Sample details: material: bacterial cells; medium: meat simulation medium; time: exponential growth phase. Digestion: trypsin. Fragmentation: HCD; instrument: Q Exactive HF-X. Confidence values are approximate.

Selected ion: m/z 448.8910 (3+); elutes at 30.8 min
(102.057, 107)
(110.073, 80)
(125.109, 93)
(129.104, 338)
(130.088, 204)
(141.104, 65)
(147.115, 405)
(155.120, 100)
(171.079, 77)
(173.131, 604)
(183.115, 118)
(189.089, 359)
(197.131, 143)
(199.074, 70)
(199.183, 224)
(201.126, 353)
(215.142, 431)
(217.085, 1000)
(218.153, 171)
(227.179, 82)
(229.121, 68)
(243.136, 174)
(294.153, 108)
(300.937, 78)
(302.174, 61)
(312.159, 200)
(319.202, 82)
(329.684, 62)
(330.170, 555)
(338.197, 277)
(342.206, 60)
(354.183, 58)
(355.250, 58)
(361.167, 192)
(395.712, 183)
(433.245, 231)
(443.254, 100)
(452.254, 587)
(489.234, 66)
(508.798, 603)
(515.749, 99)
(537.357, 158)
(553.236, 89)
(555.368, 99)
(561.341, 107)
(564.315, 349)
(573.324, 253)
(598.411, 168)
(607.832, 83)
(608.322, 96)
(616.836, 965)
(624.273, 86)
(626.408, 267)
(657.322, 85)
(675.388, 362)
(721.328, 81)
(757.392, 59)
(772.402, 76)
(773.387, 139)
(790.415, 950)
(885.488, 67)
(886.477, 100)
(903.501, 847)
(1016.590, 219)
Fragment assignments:
* 147.115 = y1
* 130.088 = y1-NH3
* 515.749 = y9++
* 110.073 = imm(H)
Proposed peptides:
1) NSISDIEHQSSK [60%]
Measured neutral mass: 1343.651 Da